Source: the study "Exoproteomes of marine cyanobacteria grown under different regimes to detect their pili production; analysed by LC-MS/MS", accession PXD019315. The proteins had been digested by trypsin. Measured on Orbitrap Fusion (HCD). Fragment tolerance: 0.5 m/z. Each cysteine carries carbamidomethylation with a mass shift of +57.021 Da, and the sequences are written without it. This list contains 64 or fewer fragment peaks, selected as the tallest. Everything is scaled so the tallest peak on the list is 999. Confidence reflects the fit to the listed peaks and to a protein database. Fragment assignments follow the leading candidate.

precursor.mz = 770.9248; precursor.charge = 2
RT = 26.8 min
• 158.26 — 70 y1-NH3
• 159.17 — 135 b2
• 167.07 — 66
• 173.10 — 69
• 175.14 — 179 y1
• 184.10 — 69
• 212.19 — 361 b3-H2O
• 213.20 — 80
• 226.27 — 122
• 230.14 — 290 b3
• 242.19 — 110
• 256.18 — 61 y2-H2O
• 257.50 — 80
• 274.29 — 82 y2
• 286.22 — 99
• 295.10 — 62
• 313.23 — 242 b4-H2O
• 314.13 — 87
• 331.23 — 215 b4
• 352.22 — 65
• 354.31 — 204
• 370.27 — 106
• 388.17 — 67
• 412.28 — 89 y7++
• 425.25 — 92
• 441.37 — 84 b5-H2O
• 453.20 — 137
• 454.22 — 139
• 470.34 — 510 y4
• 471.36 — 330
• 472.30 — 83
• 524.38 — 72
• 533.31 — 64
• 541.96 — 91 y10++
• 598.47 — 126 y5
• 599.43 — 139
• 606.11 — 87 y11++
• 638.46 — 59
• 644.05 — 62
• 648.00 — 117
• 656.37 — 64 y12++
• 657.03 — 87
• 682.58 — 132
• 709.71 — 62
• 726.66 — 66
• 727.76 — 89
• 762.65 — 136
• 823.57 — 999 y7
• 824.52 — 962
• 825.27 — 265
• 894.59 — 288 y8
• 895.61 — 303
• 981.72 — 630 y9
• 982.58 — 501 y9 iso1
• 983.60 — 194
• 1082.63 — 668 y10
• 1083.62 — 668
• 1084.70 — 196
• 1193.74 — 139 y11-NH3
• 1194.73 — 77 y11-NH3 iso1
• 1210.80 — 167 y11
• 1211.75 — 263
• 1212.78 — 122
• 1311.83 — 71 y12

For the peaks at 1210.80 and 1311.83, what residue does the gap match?
The two peaks differ by 101.03; this matches threonine (T), residue mass 101.05.

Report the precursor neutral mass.
First m/z − 1.00728, then × 2: 1539.835 Da.

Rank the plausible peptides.
- ASATQTSAPQKPVVR 99%

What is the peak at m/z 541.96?
At m/z 541.96: y10++, corresponding to the last 10 residues (TSAPQKPVVR), charge 2+.